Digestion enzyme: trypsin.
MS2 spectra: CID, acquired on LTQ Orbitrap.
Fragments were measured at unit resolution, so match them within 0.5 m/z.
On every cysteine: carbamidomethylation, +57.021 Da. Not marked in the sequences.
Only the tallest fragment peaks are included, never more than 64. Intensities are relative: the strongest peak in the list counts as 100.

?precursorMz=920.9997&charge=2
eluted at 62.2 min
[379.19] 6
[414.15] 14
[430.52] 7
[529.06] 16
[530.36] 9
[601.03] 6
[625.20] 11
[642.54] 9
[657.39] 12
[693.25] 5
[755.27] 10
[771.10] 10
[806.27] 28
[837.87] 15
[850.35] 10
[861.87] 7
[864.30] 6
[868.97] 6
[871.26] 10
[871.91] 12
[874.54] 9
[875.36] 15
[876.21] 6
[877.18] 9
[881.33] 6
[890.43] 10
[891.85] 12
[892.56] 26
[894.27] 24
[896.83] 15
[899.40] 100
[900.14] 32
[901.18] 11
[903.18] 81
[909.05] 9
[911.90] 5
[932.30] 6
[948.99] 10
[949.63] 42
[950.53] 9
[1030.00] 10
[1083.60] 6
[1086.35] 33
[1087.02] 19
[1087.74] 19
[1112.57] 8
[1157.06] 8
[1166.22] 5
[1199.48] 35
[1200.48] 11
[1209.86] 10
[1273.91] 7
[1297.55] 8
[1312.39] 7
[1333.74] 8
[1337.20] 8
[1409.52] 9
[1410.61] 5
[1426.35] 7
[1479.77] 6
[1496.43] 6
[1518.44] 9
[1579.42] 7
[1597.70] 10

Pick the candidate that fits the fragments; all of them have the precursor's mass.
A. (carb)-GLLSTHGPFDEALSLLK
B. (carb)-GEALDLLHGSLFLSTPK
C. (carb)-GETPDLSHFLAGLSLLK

Option B, (carb)-GEALDLLHGSLFLSTPK. b and y ions matched: 3 for A, 15 for B and 2 for C.

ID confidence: probable
Assigned peaks: 414.15 (b4); 529.06 (b5); 642.54 (b6); 755.27 (b7); 771.10 (y14^2+); 871.26 (y16^2+); 874.54 (b8-H2O or y8-H2O); 892.56 (y8 or b8); 911.90 (prec-H2O^2+); 949.63 (y9); 950.53 (y9 isotope); 1086.35 (y10); 1199.48 (y11); 1200.48 (y11 isotope); 1479.77 (b14-NH3); 1597.70 (b15)